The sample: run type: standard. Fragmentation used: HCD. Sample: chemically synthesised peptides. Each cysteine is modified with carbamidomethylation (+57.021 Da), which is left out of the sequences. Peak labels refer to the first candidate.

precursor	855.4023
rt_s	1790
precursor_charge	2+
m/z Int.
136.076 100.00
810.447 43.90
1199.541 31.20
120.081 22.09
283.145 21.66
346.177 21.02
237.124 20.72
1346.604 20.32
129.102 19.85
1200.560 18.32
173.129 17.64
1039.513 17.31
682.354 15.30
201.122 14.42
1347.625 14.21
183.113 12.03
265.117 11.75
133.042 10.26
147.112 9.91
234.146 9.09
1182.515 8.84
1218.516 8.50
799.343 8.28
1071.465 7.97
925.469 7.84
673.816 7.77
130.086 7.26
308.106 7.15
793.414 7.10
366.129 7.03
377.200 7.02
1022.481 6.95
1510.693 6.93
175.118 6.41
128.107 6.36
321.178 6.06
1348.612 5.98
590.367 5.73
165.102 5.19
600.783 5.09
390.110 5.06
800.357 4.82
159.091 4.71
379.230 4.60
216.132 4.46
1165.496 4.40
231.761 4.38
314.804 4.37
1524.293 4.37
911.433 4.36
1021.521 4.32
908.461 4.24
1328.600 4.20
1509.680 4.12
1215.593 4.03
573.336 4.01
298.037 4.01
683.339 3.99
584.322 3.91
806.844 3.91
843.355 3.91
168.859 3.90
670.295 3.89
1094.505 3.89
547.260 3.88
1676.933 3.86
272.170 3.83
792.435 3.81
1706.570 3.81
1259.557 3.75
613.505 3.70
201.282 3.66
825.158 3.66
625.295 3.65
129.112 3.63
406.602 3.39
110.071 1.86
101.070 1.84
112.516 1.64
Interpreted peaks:
ion	m/z
y1	147.11
y2	234.15
y3	321.18
y5	590.37
y7	810.45
y8	925.47
y9	1039.51
y10	1199.54
y11	1346.60
y11++	673.82
y12	1509.68
b2	201.12
y1-H2O	129.10
y1-NH3	130.09
y2-H2O	216.13
y5-NH3	573.34
y7-H2O	792.44
y7-NH3	793.41
y8-NH3	908.46
y9-H2O	1021.52
y9-NH3	1022.48
y10-NH3	1182.52
y11-H2O	1328.60
b2-H2O	183.11
b3-H2O	346.18
a2	173.13
int(TY-CO)	237.12
int(TY)	265.12
int(FC)	308.11
int(CND)	390.11
imm(F)	120.08
imm(R)	129.11
imm(C(cam))	133.04
imm(Y)	136.08
y12 M+1	1510.69
Peptide call: VTYFCNDGYRLSSK (prob. 99%)
Modified residues: only the fixed ones | Calculated mass: 1708.7879 Da | Matched intensity: 66% | Backbone bonds with an ion: 10 of 13 | Order taken from the database: V1-T2, G8-Y9, R10-L11